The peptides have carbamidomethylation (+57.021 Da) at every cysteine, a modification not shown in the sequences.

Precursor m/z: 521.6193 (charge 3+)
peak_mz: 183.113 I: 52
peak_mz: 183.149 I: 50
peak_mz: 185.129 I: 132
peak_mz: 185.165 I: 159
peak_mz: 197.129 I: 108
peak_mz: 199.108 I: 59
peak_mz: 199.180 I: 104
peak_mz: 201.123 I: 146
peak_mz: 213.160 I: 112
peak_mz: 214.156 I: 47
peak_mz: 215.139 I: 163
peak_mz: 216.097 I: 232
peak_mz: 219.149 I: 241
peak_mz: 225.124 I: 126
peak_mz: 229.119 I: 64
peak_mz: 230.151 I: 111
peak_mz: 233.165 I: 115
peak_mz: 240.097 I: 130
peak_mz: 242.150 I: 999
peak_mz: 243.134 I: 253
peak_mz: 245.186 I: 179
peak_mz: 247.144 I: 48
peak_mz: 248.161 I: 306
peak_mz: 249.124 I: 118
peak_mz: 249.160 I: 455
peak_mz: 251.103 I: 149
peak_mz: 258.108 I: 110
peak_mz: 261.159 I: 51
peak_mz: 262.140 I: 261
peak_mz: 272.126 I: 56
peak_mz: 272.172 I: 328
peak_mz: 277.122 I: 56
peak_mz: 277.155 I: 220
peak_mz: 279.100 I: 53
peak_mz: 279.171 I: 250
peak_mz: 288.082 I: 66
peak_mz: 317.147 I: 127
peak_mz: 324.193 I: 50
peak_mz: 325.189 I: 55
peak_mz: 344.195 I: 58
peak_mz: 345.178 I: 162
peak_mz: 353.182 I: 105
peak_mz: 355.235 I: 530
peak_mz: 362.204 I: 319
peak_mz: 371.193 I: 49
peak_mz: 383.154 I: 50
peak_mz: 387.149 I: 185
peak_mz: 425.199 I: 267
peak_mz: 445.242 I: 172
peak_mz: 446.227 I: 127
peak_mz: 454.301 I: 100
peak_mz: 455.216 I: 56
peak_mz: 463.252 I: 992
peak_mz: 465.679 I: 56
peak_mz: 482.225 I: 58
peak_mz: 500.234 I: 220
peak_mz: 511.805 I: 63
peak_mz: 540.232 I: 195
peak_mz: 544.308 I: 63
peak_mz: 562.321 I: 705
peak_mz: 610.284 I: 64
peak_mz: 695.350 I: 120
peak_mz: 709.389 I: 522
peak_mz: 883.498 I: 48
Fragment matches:
- internal VT-H2O, 183.11
- internal LV-CO, 185.17
- internal VT, 201.12
- internal LV, 213.16
- a2, 214.16
- internal TN, 216.10
- internal FV-CO, 219.15
- b2-NH3, 225.12
- internal DL, 229.12
- y2-H2O, 230.15
- internal LF-CO, 233.17
- b2, 242.15
- internal FV, 247.14
- y2, 248.16
- internal LF, 261.16
- internal VGD, 272.13
- internal GDD, 288.08
- internal TNT, 317.15
- y3-H2O, 344.20
- y3-NH3, 345.18
- b3, 355.24
- y3, 362.20
- internal VGDD, 387.15
- y4-H2O, 445.24
- y4-NH3, 446.23
- b4, 454.30
- y4, 463.25
- y5-H2O, 544.31
- y5, 562.32
- y6, 709.39
Proposed sequence: IQLVGDDLFVTNTK
Probability: 0.99
Formula: C70H115N17O23
Precursor error: +0.6 ppm
Order not fixed by the main ion series: I1-Q2, G5-L8, T13-K14

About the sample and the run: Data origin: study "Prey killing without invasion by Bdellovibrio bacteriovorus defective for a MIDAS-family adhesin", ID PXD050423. Proteomics of empty E. coli prey bdelloplasts left after predation by a Bdellovibrio bacteriovorus mutant lacking the MIDAS adhesin gene bd0875. The aim was to show that predator proteins secreted during failed invasion remain in the dead prey. A single enriched sample was analysed. The enzyme used for digestion was trypsin. Tandem mass spectra were obtained on Q Exactive by means of HCD fragmentation.